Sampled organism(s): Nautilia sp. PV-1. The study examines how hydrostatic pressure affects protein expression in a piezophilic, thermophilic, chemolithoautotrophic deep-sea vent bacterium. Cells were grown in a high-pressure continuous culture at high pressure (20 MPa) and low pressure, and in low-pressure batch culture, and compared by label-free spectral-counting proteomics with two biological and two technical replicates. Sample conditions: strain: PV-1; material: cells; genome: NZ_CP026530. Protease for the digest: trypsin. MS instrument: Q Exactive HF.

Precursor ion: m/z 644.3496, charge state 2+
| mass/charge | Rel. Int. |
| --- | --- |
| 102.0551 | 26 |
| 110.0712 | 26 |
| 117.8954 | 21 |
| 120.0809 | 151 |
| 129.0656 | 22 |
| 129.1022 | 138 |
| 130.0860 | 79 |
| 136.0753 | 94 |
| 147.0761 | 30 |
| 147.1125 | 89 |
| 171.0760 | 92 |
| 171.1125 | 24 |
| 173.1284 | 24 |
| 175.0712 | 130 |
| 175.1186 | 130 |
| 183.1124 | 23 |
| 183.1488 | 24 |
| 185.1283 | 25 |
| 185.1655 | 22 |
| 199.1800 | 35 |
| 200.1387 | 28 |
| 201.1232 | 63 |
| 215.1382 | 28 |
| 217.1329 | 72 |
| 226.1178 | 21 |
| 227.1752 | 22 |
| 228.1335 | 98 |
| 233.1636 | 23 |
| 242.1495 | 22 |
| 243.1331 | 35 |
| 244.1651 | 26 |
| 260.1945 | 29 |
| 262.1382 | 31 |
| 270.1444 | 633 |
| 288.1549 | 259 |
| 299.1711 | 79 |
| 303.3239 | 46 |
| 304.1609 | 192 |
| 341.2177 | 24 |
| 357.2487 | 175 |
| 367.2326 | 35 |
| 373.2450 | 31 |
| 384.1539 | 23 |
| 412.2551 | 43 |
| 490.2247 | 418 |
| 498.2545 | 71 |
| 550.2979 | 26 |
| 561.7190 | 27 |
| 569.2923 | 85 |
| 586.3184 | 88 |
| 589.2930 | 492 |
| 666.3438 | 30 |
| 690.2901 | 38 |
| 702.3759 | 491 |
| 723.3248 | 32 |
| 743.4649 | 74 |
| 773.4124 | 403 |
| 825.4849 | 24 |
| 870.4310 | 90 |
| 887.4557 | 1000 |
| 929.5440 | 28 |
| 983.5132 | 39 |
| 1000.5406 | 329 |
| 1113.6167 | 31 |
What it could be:
- SSLLNALVGEER: 99%
Formula: C54H94N16O20; Mass error: +1.3 ppm; Share of listed intensity explained: 77%; Bonds covered: 9 of 11; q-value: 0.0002; From protein: GTPase Der (der, B9L7G9); Neutral mass: 1286.685 Da; Order not fixed by the main ion series: G9-E10
Peak identities: 175.1186 -> y1 | 304.1609 -> y2 | 490.2247 -> y4 | 589.2930 -> y5 | 702.3759 -> y6 | 773.4124 -> y7 | 887.4557 -> y8 | 1000.5406 -> y9 | 1113.6167 -> y10 | 175.0712 -> b2 | 288.1549 -> b3 | 586.3184 -> b6 | 870.4310 -> y8-NH3 | 983.5132 -> y9-NH3 | 270.1444 -> b3-H2O | 498.2545 -> b5-NH3 | 569.2923 -> b6-NH3 | 147.0761 -> a2 | 173.1284 -> int. SL-CO | 183.1124 -> int. SL-H2O | 185.1283 -> int. AL | 199.1800 -> int. LL-CO | 200.1387 -> int. LN-CO | 201.1232 -> int. SL | 227.1752 -> int. LL | 228.1335 -> int. LN | 299.1711 -> int. LNA | 341.2177 -> int. LLN | 412.2551 -> int. LLNA | 102.0551 -> imm E